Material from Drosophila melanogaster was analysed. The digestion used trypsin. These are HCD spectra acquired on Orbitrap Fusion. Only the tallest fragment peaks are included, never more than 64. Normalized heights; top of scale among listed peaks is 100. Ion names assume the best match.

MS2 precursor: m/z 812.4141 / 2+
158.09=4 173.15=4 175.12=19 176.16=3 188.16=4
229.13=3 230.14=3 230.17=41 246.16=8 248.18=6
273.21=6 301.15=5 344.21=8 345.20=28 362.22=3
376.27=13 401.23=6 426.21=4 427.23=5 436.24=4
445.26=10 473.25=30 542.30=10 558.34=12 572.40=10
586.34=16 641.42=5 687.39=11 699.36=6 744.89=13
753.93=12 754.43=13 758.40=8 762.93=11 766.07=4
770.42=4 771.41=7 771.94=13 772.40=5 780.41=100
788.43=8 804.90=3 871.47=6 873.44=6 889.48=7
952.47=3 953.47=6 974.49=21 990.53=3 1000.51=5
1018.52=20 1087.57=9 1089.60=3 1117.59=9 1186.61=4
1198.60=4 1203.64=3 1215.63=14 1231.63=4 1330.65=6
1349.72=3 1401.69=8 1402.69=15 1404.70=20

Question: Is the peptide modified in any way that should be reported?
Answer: Yes, specifically a TMT 6/10/11-plex tag on the N-terminus and oxidation on M10.

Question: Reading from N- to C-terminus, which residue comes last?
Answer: It is arginine (R).

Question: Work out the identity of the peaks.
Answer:
y1-NH3 158.09
y1 175.12
y2-NH3 229.13
tag ion 230.17
y2 246.16
b1 345.20
a2 445.26
b2 473.25
y5-CH4SO 542.30
a3 558.34
b3 586.34
b4 687.39
b5-H2O 770.42
b5-NH3 771.41
y7-CH4SO 772.40
prec-CH4SO(2+) 780.41
b5 788.43
b6-H2O 871.47
y8-CH4SO 873.44
b6 889.48
y9-CH4SO 974.49
a7 990.53
b7-H2O 1000.51
b7 1018.52
y10-CH4SO 1087.57
a8 1089.60
b8 1117.59
a9 1203.64
y11-CH4SO 1215.63
b9 1231.63

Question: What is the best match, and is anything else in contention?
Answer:
1) [TMT6plex]-DQITTTEVNM[Oxidation]AR [high]

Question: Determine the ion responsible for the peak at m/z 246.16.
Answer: The signal at m/z 246.16 is annotated y2: the last 2 residues (AR), charge 1+.

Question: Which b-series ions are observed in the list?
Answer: b1, b2, b3, b4, b5, b6, b7, b8 and b9.

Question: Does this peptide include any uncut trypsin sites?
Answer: There are none.